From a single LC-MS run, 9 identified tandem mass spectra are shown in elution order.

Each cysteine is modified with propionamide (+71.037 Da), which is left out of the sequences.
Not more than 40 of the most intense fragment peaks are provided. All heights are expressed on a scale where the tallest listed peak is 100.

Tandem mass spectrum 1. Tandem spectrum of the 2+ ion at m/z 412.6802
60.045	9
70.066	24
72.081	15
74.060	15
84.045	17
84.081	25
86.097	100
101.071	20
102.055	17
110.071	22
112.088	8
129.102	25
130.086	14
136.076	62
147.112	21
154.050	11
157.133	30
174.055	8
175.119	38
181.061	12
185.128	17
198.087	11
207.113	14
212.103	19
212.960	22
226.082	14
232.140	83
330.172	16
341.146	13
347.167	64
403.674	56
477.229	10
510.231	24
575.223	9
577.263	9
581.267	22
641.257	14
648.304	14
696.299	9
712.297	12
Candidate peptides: {"QDAYDGR": 0.99}
Ions assigned: 84.045: imm(Q-NH3); 101.071: a1+; 112.088: imm(R-NH3); 136.076: imm(Y); 175.119: y1+; 226.082: b2-H2O+; 232.140: y2+; 347.167: y3+; 403.674: parent-H2O++; 510.231: y4+; 581.267: y5+; 696.299: y6+

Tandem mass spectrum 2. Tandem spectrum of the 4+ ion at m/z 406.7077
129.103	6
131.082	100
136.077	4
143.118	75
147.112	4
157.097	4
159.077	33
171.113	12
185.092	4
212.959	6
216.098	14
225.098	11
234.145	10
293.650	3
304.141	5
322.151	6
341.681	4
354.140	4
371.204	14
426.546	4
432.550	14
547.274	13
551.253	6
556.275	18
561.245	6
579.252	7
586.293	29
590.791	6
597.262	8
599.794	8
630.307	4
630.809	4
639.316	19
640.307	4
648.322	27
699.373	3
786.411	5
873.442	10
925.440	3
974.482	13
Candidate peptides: {"SAGLPSHTSSISQHSK": 0.99}
Ions assigned: 129.103: y1-H2O+; 131.082: a2+; 143.118: GL-CO internal; 147.112: y1+; 157.097: PS-CO internal; 159.077: b2+; 171.113: GL internal; 185.092: PS internal; 216.098: b3+; 225.098: SH internal; 234.145: y2+; 293.650: y5++; 304.141: PSH-H2O internal; 322.151: PSH internal; 341.681: y6-NH3++; 371.204: y3+; 432.550: y12+++; 547.274: y10-H2O++; 556.275: y10++; 586.293: y5+; 590.791: y11-H2O++; 597.262: PSHTSS internal; 599.794: y11++; 639.316: y12-H2O++; 648.322: y12++; 699.373: y6+; 786.411: y7+; 873.442: y8+; 925.440: b10+; 974.482: y9+

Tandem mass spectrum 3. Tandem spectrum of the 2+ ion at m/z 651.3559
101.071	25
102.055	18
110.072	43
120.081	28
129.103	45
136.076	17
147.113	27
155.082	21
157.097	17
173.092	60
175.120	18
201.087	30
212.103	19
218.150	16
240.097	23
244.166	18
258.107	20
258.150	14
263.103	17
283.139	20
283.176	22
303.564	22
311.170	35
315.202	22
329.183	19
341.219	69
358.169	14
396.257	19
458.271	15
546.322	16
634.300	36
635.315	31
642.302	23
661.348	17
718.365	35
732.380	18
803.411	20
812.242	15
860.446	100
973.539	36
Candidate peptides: {"VGTALGAADTVQAK": 0.99}
Ions assigned: 101.071: imm(Q); 129.103: a2+; 147.113: y1+; 157.097: b2+; 218.150: y2+; 258.107: AAD internal; 258.150: b3+; 311.170: b4-H2O+; 329.183: b4+; 546.322: y5+; 661.348: y6+; 732.380: y7+; 803.411: y8+; 860.446: y9+; 973.539: y10+

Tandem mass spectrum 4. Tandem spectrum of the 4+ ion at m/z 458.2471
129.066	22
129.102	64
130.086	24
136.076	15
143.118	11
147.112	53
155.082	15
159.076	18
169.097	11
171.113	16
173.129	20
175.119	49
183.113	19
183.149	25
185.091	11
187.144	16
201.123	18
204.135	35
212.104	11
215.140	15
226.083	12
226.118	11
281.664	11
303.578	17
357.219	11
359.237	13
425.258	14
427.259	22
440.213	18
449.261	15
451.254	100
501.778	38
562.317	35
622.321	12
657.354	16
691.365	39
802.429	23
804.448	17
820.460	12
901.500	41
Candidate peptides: {"GATGVNQSLTPIEHHLR": 0.99}
Ions assigned: 129.066: b2+; 159.076: TG internal; 173.129: SL-CO internal; 175.119: y1+; 183.113: SL-H2O internal; 187.144: LT-CO internal; 201.123: SL internal; 212.104: b3-H2O+; 215.140: LT internal; 281.664: y4++; 425.258: y3+; 451.254: y7++; 501.778: y8++; 562.317: y4+; 657.354: y11-NH3++; 691.365: y5+; 804.448: y6+; 901.500: y7+

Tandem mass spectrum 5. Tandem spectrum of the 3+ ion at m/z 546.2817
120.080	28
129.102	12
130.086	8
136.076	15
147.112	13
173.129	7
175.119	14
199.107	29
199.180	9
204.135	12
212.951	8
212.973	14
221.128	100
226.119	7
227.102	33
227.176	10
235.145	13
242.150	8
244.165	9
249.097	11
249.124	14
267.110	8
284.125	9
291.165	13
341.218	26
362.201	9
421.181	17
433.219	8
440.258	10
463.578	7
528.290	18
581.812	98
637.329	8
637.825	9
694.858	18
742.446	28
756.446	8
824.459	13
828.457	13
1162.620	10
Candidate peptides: {"TFPEPGEHPAVLASGK": 0.99}
Ions assigned: 120.080: imm(F); 129.102: y1-H2O+; 130.086: y1-NH3+; 147.112: y1+; 199.107: PE-CO internal; 204.135: y2+; 221.128: a2+; 227.102: PE internal; 249.097: EH-H2O internal; 249.124: b2+; 267.110: EH internal; 284.125: EPG internal; 291.165: y3+; 362.201: y4+; 421.181: PGEH internal; 440.258: y9++; 463.578: y14+++; 581.812: y12++; 637.329: y13-H2O++; 637.825: y13-NH3++; 694.858: y14++; 742.446: y8+; 1162.620: y12+

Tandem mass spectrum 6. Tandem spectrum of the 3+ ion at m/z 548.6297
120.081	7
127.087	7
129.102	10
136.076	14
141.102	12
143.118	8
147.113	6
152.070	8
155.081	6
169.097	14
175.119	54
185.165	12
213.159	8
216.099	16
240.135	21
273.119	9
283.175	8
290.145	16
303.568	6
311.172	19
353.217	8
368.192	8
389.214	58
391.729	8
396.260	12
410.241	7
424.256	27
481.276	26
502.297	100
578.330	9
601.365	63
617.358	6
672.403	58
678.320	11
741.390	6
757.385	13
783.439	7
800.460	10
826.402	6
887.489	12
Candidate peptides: {"VLQLM(+15.99)ENQIGVVER": 0.90}
Ions assigned: 175.119: y1+; 185.165: a2+; 213.159: b2+; 391.729: y7-H2O++; 502.297: y4+; 672.403: y6+; 783.439: y7-NH3+; 800.460: y7+

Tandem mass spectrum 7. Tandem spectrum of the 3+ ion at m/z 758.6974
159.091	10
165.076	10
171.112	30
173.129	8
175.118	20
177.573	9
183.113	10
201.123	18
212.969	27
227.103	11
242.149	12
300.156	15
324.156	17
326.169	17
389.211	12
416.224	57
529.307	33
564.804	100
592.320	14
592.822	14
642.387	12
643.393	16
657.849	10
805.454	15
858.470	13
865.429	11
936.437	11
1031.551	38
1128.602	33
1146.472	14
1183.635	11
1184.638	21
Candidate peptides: {"GLEMDPIDCTPPEYILPGSR": 0.90}
Ions assigned: 171.112: b2+; 175.118: y1+; 227.103: PE internal; 300.156: b3+; 324.156: PPE internal; 326.169: DPI internal; 416.224: y4+; 529.307: y5+; 564.804: y10++; 642.387: y6+; 805.454: y7+; 1031.551: y9+; 1128.602: y10+; 1146.472: b10+

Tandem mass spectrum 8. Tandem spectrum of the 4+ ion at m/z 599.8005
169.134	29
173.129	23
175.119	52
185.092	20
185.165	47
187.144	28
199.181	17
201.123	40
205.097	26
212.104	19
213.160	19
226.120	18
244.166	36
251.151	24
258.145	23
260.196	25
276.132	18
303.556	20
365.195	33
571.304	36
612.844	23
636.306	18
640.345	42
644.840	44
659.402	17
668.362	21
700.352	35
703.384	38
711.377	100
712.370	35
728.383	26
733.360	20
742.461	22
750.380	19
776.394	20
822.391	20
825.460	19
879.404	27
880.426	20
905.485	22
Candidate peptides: {"LNHVGDWGTQFGM(+15.99)LIAHLQDK": 0.90}
Ions assigned: 365.195: b3+; 571.304: y10++; 612.844: y11-CH4SO++; 636.306: b6+; 640.345: y5+; 644.840: y11++; 700.352: y12-NH3++; 711.377: y6+; 750.380: y13-H2O++; 822.391: b7+; 879.404: b8+

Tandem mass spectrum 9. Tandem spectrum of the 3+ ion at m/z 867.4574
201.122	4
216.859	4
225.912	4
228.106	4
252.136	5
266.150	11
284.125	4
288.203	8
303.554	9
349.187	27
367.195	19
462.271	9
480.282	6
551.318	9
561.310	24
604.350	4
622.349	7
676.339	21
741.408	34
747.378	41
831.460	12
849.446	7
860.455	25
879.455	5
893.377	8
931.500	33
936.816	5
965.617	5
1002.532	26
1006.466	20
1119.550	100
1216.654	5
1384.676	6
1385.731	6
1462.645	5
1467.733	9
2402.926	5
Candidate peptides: {"(+42.01)-MDPEGLAHLLPPATLAALADSWLR": 0.90}
Ions assigned: 266.150: PPA internal; 284.125: PEG internal; 288.203: y2+; 367.195: PPAT internal; 480.282: PPATL internal; 551.318: PPATLA internal; 561.310: y4+; 676.339: y5+; 741.408: y14++; 747.378: y6+; 860.455: y7+; 893.377: b8+; 931.500: y8+; 1002.532: y9+; 1006.466: b9+; 1119.550: b10+; 1216.654: y11+; 1384.676: b13+; 1467.733: b14-H2O+

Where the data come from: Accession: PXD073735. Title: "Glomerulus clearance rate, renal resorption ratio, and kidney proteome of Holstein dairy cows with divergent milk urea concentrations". Material from Bos taurus was analysed. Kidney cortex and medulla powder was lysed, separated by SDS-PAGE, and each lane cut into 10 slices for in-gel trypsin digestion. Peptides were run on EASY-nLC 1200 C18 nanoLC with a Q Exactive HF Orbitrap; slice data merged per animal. The sample: strain: German Holstein; material: kidney cortex and medulla; medium: total mixed ration, 15% crude protein. The peptides result from digestion with trypsin. MS instrument: Q Exactive HF.